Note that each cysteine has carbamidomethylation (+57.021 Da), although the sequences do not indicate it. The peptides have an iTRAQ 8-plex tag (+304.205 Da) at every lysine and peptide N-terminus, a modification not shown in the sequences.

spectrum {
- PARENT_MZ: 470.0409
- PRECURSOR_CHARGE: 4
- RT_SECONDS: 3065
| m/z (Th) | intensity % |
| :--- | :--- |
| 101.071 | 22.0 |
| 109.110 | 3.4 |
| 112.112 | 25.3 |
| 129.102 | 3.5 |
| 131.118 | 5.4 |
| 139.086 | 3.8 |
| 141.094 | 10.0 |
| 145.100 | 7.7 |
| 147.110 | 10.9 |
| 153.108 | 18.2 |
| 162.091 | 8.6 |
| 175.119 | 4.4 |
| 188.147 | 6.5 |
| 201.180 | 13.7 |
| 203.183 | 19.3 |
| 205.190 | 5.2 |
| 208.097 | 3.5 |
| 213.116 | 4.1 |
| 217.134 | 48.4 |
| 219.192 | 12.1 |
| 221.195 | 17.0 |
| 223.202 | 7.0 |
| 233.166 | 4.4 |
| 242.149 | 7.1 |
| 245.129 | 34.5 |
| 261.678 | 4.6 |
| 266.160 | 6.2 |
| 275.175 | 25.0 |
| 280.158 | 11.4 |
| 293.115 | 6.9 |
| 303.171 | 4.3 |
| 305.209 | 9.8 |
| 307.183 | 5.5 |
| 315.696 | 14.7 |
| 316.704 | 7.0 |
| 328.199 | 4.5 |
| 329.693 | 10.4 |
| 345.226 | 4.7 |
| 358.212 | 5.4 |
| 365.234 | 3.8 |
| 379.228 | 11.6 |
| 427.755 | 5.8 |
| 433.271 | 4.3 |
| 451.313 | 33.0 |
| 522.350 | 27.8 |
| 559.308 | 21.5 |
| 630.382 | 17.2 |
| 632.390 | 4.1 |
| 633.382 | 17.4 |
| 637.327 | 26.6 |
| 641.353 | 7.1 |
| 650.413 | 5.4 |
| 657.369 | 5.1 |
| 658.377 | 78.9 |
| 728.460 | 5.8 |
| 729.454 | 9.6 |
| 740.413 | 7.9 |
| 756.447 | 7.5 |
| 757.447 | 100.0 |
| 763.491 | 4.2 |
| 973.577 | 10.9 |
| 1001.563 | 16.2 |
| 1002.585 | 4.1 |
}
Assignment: QS(-h2o)GVVPFILQAK
ID confidence: 90%
Modified residues: dehydration on S2; Molecular formula: C74[13C]14H145N21[15N]2O21; Theoretical neutral mass: 1876.1396 Da; Backbone bonds with an ion: 9 of 11; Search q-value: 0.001; Measured neutral mass: 1876.134 Da; Residues whose order the peaks leave open: S2-G3, P6-F7
Peak annotations: 101.07 = immonium Q; 261.68 = y2^2+; 305.21 = tag ion; 358.21 = PFI internal; 433.27 = b1; 451.31 = y1; 522.35 = y2; 559.31 = b3; 630.38 = a4; 633.38 = y3-17; 641.35 = b4-17; 650.41 = y3; 658.38 = b4; 729.45 = a5; 740.41 = b5-17; 757.45 = b5; 763.49 = y4; 1001.56 = b7

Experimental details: Origin (species): Capra hircus. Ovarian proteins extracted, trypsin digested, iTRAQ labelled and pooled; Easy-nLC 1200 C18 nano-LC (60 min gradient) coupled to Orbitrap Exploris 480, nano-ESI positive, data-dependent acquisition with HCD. Sample conditions: strain: Anhui white goat; material: ovary; itraq mix: prepubertal and pubertal ovaries. Proteolysis: trypsin.